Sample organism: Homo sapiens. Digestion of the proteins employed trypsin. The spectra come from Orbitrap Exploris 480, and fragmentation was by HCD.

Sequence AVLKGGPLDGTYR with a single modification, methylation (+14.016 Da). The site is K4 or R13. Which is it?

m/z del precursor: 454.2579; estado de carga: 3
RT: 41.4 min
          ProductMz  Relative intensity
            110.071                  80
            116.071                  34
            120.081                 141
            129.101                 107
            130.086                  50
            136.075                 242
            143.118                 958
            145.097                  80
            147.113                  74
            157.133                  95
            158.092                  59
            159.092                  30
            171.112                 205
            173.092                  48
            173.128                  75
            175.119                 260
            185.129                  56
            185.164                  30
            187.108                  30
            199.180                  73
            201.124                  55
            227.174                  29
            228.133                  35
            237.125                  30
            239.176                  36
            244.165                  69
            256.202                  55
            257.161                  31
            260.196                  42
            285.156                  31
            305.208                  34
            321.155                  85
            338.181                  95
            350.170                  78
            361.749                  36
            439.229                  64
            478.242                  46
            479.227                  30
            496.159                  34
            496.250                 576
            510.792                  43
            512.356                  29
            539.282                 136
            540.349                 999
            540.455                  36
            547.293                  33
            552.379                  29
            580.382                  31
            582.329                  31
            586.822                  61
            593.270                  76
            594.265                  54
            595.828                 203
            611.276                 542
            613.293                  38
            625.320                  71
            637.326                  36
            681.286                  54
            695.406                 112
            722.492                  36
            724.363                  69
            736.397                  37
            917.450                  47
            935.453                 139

Site assignment: K4 (AVLK(me)GGPLDGTYR). K4 accounts for y4 at 496.250, b6 at 540.349 and y5 at 611.276, which R13 cannot do.

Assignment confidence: 90%
Ion assignments: 175.119: y1; 338.181: y2; 439.229: y3; 496.250: y4; 611.276: y5; 724.363: y6; 935.453: y9; 539.282: y10 2+; 595.828: y11 2+; 171.112: b2; 540.349: b6; 158.092: y1-NH3; 321.155: y2-NH3; 478.242: y4-H2O; 479.227: y4-NH3; 593.270: y5-H2O; 917.450: y9-H2O; 586.822: y11-H2O 2+; 143.118: a2; 256.202: a3; 512.356: a6; 257.161: internal K(me)GG; 136.075: imm(Y)